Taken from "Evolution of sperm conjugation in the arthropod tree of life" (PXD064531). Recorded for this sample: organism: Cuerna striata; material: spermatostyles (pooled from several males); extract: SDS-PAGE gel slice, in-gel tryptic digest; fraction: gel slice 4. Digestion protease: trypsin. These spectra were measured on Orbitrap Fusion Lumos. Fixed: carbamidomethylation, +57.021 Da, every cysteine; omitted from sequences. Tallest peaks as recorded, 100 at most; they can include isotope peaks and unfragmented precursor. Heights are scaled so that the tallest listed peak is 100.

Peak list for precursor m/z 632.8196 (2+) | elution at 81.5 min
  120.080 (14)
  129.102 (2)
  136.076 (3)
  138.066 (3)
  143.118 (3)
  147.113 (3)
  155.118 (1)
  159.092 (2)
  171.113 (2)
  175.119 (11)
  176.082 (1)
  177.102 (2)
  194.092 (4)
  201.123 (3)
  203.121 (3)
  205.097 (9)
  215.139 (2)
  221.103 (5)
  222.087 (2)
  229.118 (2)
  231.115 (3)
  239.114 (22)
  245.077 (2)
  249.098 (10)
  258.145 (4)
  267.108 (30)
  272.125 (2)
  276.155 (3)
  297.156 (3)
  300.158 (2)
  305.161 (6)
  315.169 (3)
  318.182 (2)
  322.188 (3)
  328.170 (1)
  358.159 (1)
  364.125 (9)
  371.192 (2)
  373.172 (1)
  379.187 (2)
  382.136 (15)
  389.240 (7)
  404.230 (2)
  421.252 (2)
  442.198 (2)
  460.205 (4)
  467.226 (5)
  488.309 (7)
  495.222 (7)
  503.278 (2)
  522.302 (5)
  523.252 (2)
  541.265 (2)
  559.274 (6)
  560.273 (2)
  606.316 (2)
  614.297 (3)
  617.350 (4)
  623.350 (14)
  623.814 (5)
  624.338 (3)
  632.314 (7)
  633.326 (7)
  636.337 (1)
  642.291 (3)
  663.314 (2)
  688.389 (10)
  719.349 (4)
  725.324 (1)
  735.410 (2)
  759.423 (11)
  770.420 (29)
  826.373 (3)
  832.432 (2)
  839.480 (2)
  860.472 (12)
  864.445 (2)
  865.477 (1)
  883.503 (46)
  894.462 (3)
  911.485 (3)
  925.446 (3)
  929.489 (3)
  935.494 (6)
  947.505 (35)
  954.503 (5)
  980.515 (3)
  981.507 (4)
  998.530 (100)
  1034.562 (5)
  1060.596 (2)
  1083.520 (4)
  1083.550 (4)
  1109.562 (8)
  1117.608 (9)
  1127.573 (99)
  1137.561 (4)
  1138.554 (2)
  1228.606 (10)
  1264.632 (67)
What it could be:
1. HEDLFTTVFR (prob. 99%)
Chemical formula: C58H85N15O17 | Share of listed intensity explained: 66% | Cleavages seen: 9 of 9 | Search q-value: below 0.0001 | Protein: SHSP domain-containing protein (g.4202, A0A1B6GP63) | Position in protein: 100-109 | Precursor neutral mass: 1263.625 Da | Order not fixed by the main ion series: none
Annotation:
175.119	y1 +R
322.188	y2 +F
421.252	y3 +V
522.302	y4 +T
623.350	y5 +T
770.420	y6 +F
883.503	y7 +L
998.530	y8 +D
1127.573	y9 +E
267.108	b2 +HE
382.136	b3 +D
495.222	b4 +L
642.291	b5 +F
305.161	y2-NH3
404.230	y3-NH3
980.515	y8-H2O
981.507	y8-NH3
1109.562	y9-H2O
249.098	b2-H2O
364.125	b3-H2O
725.324	b6-H2O
826.373	b7-H2O
925.446	b8-H2O
239.114	a2
467.226	a4
614.297	a5
623.814	parent-H2O++
1264.632	parent
201.123	internal TV
229.118	internal DL
245.077	internal ED
358.159	internal EDL
120.080	F immonium
Likely interfering peptide: FGISTAAEVLEK (2+), giving y1 147.113, b2 205.097, y2 276.155, b3 318.182, y3 389.240, y4 488.309, y5 617.350, y6 688.389, y7 759.423, y8 860.472, y9 947.505, y11 1117.608